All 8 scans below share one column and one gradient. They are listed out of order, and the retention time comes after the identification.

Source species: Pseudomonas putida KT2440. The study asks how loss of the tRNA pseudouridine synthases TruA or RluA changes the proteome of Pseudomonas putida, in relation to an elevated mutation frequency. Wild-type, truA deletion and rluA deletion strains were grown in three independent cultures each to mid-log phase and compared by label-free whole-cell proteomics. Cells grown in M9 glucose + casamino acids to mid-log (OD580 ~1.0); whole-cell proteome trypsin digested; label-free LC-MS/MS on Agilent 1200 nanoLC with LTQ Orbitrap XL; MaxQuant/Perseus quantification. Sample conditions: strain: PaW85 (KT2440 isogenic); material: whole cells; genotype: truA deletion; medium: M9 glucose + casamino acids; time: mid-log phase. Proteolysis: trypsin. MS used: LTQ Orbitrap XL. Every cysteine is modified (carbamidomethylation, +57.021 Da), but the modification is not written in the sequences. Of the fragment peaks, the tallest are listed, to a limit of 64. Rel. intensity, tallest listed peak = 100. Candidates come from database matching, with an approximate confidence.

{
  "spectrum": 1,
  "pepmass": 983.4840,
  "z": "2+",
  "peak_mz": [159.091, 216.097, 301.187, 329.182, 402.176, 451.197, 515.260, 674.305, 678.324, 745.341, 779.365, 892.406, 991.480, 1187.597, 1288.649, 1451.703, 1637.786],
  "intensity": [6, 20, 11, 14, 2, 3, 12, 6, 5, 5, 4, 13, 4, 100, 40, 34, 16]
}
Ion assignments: y6 674.305; y7 745.341; y8 892.406; y9 991.480; y11 1187.597; y12 1288.649; y13 1451.703; y14 1637.786; b3 216.097; b4 329.182; b5 515.260; b6 678.324; b7 779.365; a4 301.187; int. WYT 451.197; W immonium 159.091
Proposed peptide: SGAIWYTPVVFAGCNPAR
Assignment confidence: 99%
Other contenders: nothing close
Recorded at 199.1 min

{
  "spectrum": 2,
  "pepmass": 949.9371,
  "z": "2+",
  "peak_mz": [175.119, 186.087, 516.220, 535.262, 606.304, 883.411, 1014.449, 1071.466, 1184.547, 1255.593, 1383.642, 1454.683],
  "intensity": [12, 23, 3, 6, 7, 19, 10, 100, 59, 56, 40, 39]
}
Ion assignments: y1 175.119; y4 535.262; y5 606.304; y7 883.411; y8 1014.449; y9 1071.466; y10 1184.547; y11 1255.593; y12 1383.642; y13 1454.683; b2 186.087; b6 516.220
Proposed peptide: GQMGAAQALGMNYAQTMR
Assignment confidence: 99%
Other contenders: nothing close
Recorded at 150.7 min

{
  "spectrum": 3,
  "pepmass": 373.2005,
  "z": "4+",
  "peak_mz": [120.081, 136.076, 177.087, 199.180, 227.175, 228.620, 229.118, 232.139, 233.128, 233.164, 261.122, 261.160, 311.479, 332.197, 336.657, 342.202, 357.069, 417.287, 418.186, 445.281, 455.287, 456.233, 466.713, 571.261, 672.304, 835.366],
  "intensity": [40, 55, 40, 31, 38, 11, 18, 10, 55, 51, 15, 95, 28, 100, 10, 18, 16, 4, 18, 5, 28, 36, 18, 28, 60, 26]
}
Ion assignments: y2 232.139; y4 456.233; y4(2+) 228.620; y5 571.261; y6 672.304; y6(2+) 336.657; y7 835.366; y7(2+) 418.186; y8(2+) 466.713; y8(3+) 311.479; b2 261.160; b3 332.197; b4 445.281; a2 233.164; a4 417.287; int. LL-CO 199.180; int. LL 227.175; int. PY-CO 233.128; int. PY 261.122; F immonium 120.081; Y immonium 136.076
Proposed peptide: FLALLPYTDSHGR
Assignment confidence: 99%
Other contenders: nothing close
Recorded at 157.4 min

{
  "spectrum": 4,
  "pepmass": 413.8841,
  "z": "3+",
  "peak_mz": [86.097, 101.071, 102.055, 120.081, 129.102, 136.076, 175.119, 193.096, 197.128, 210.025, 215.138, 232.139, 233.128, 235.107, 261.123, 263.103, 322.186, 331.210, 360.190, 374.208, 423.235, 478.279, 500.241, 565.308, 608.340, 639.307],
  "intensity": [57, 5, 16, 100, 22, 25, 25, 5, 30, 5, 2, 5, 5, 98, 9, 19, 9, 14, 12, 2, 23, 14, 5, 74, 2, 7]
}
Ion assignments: y1 175.119; y2 322.186; y3 423.235; y5 639.307; b2 197.128; b3 360.190; int. PY-CO 233.128; int. PY 261.123; int. PYL 374.208; L/I immonium 86.097; Q immonium 101.071; E immonium 102.055; F immonium 120.081; Y immonium 136.076
Proposed peptide: VPYLQSETFR
Assignment confidence: 99%
Other contenders: nothing close
Recorded at 125.5 min

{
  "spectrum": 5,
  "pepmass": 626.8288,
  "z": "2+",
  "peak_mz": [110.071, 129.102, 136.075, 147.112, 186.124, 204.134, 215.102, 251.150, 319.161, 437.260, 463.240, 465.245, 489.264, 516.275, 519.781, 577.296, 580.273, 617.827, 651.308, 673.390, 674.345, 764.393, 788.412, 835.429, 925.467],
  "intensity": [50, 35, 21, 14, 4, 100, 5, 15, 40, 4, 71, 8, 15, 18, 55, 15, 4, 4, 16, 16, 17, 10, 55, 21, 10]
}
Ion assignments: y1 147.112; y2 204.134; y3 319.161; y5 489.264; y7 673.390; y8 788.412; y9 925.467; y9(2+) 463.240; y10(2+) 519.781; y11(2+) 577.296; b2 215.102; b4 465.245; b5 580.273; b6 651.308; b7 764.393; b8 835.429; y1-H2O 129.102; y2-H2O 186.124; prec-H2O(2+) 617.827; int. LH 251.150; H immonium 110.071
Proposed peptide: VDLHDAIAVDGK
Assignment confidence: 99%
Other contenders: nothing close
Recorded at 102.0 min

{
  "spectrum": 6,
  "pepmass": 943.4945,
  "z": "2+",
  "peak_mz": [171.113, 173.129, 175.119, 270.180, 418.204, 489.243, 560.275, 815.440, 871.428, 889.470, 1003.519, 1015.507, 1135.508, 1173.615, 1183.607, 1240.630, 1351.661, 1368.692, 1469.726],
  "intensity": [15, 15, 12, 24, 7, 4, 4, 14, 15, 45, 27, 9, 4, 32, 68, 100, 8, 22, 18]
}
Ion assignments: y1 175.119; y4 418.204; y5 489.243; y6 560.275; y9 815.440; y11 1015.507; y13 1183.607; y14 1240.630; y15 1368.692; y16 1469.726; b2 171.113; b3 270.180; y15-NH3 1351.661
Proposed peptide: VAVFTQGPAAEAALAAGADR
Assignment confidence: 99%
Other contenders: nothing close
Recorded at 161.3 min

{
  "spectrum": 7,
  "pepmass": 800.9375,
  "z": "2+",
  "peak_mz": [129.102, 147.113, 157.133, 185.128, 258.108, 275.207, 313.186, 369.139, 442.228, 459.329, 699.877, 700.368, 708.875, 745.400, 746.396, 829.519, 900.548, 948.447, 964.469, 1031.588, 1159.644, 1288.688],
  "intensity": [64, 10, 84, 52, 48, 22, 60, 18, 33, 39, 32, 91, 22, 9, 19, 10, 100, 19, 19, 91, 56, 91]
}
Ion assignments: y1 147.113; y2 275.207; y4 459.329; y7 829.519; y8 900.548; y9 1031.588; y10 1159.644; y11 1288.688; y12(2+) 708.875; b2 185.128; b3 313.186; b4 442.228; y1-H2O 129.102; y12-H2O(2+) 699.877; y12-NH3(2+) 700.368; a2 157.133; int. QE 258.108
Proposed peptide: ALQEQMAQLEALKK
Assignment confidence: 99%
Other contenders: nothing close
Recorded at 136.2 min

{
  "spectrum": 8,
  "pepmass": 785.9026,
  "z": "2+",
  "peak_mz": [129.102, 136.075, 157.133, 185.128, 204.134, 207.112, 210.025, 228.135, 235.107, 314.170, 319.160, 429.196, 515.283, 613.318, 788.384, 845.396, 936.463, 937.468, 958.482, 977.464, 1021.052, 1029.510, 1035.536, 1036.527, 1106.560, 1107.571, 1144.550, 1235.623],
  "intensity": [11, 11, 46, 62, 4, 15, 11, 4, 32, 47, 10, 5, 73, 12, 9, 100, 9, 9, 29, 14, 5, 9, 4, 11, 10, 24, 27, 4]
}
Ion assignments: y2 204.134; y3 319.160; y5 515.283; y8 788.384; y9 845.396; y10 958.482; y11 1029.510; y12 1144.550; b2 185.128; b3 314.170; b6 613.318; y1-H2O 129.102; a2 157.133; int. LGG 228.135; int. AELD 429.196
Proposed peptide: LAELDALGGTDPVDGK
Assignment confidence: 99%
Other contenders: nothing close
Recorded at 142.1 min